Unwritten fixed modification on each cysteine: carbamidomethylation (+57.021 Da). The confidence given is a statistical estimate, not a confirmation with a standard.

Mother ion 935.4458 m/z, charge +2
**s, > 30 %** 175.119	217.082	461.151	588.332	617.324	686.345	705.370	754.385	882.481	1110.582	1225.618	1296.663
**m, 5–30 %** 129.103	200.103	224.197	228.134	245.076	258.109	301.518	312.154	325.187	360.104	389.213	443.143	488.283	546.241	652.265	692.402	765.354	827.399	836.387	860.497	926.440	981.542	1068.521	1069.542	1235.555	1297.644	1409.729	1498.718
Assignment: TDEDLADEVKHEVVDR [firm, 99%]
Formula: C77H124N22O32 | Precursor error: +1.0 ppm | Explained intensity: 64% | Bonds covered: 12 of 15 | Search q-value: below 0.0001 | Residues whose order the peaks leave open: T1-D2, E3-D4, V14-D15
Assigned peaks: 175.119 = y1 | 389.213 = y3 | 488.283 = y4 | 617.324 = y5 | 754.385 = y6 | 882.481 = y7 | 981.542 = y8 | 1110.582 = y9 | 1225.618 = y10 | 1296.663 = y11 | 1409.729 = y12 | 705.370 = y12++ | 827.399 = y14++ | 217.082 = b2 | 461.151 = b4 | 443.143 = b4-H2O | 1235.555 = b11-H2O | 926.440 = p-H2O++ | 245.076 = internal DE | 360.104 = internal DED

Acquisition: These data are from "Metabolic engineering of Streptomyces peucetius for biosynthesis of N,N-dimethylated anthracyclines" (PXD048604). Sample from Streptomyces peucetius subsp. caesius. Digested with trypsin. MS2 spectra: HCD, acquired on Q Exactive HF.